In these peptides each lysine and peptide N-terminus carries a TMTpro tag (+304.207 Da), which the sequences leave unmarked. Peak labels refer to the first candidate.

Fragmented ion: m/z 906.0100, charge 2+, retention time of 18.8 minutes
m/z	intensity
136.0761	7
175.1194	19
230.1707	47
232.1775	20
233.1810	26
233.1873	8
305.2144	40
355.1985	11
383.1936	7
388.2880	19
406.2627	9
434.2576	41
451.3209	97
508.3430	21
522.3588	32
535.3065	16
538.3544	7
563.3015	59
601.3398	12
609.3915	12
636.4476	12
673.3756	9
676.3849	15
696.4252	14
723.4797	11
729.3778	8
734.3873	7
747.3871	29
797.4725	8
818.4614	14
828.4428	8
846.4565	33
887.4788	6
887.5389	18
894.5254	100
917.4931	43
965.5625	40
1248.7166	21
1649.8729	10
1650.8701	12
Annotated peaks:
- tag ion, 305.2144
- internal-PSVA, 355.1985
- a(1), 406.2627
- b(1), 434.2576
- y(1), 451.3209
- y(2), 508.3430
- a(2), 535.3065
- b(2), 563.3015
- y(3), 609.3915
- y(4), 696.4252
- b(4)-18, 729.3778
- b(4), 747.3871
- y(5), 797.4725
- a(5), 818.4614
- b(5)-18, 828.4428
- b(5), 846.4565
- y(6), 894.5254
- b(6), 917.4931
- y(7), 965.5625
- y(10), 1248.7166
Leading candidate: EEPSVAPTSTGK
Assignment confidence: almost certain
Modifications: only the fixed ones | Molecular formula: C66[13C]14H133N15[15N]4O27 | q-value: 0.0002 | Precursor neutral mass: 1810.005 Da | Residues the ladder does not order: P3-S4

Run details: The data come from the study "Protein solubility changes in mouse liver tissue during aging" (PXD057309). The sample derives from Mus musculus. Experimental condition: run type: fraction series; material: liver; fraction: 22. The sample was digested using trypsin. Spectra were recorded on Orbitrap Exploris 480 using HCD fragmentation.